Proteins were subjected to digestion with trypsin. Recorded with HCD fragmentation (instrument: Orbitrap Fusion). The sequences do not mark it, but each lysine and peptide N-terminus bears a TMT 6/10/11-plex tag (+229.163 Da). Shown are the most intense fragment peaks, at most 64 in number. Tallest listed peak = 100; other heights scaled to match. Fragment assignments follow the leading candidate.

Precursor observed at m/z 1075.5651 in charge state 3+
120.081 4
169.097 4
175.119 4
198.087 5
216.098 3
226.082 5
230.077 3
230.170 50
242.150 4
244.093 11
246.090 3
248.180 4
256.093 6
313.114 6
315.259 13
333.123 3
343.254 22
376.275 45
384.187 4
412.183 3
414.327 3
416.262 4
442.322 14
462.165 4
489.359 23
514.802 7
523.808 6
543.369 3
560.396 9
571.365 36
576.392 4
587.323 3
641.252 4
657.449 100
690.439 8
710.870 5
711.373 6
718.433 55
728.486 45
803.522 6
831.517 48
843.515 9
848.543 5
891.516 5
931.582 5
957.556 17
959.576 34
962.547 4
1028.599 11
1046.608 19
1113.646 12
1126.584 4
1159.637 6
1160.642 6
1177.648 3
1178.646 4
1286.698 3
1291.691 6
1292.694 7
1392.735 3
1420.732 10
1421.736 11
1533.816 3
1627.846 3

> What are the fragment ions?
376.28,y(1)
489.36,y(2)
560.40,y(3)
657.45,y(4)
728.49,y(5)
843.52,y(6)
957.56,y(7)
1113.65,y(9)
343.25,b(1)
442.32,b(2)
571.37,b(3)
718.43,b(4)
831.52,b(5)
959.58,b(6)
1046.61,b(7)
1177.65,b(8)
1291.69,b(9)
1420.73,b(10)
1533.82,b(11)
1627.85,y(15)-64
1028.60,b(7)-18
1159.64,b(8)-18
315.26,a(1)
414.33,a(2)
543.37,a(3)
690.44,a(4)
803.52,a(5)
931.58,a(6)
1392.74,a(10)
169.10,internal-AP
198.09,internal-QS-18
216.10,internal-QS
226.08,internal-NE-18
230.08,internal-ND
242.15,internal-LQ
244.09,internal-NE
246.09,internal-MN
333.12,internal-SMN
462.17,internal-SMNE
120.08,imm F
230.17,whole tag
1160.64,b(8)-18 iso1
1178.65,b(8) iso1
1292.69,b(9) iso1
1421.74,b(10) iso1

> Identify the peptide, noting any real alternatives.
IVEFLQSMNEISAM[Oxidation]TGDGVNDAPALK 90%